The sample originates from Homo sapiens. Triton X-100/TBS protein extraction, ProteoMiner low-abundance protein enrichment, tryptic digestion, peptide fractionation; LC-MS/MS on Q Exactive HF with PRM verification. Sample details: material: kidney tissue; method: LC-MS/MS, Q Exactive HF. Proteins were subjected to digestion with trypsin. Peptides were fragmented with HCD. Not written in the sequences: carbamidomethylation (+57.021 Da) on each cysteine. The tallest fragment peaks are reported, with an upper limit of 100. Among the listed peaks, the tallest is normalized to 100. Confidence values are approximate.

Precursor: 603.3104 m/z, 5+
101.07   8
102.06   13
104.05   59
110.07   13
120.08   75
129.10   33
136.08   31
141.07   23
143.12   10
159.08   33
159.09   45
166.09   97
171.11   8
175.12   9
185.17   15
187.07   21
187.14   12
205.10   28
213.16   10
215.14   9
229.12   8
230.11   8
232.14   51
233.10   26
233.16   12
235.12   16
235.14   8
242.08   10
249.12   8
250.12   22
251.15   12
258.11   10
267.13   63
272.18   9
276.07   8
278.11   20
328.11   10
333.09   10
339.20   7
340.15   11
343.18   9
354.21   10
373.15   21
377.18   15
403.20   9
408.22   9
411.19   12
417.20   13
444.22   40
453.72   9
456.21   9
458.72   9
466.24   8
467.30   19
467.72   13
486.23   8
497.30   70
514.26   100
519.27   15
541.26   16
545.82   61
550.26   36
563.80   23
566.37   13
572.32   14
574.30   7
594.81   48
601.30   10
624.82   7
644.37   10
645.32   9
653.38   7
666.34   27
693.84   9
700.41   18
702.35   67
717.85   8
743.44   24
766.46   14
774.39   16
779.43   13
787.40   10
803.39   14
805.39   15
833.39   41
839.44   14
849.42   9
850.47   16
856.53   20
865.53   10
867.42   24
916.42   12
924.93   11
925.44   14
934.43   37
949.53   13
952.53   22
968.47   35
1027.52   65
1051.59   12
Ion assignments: y1 175.12, y2 232.14, y4 444.22, y5 572.32, y6 700.41, y7++ 408.22, y9 1027.52, y9++ 514.26, y9+++ 343.18, y10++ 563.80, y11++ 645.32, y12++ 702.35, y14++ 787.40, y15++ 867.42, y16++ 924.93, b2 187.07, b3 373.15, b4 486.23, b8 839.44, b9 952.53, b10 1051.59, y12-NH3++ 693.84, y16-NH3++ 916.42, a2 159.08, int PDD 328.11, int DCG 333.09, int PGAI 339.20, int KPGA 354.21, int NYV 377.18, int PDDK 456.21, imm. E 102.06, imm. Y 136.08, imm. W 159.09, y16++ isotope 925.44
ID: GEWIKPGAIVIDCGINYVPDDKKPN(+0.98)GR, probability 0.99
PTMs: deamidation on N25
Formula: C134H210N36O41S
Monoisotopic mass: 3011.5175 Da
Precursor error: -0.6 ppm
Intensity explained: 36%
Backbone bonds with an ion: 19 of 26
Organism: Homo sapiens
Order taken from the database: G1-E2, K5-A8, G14-I15, P19-D20, P24-N25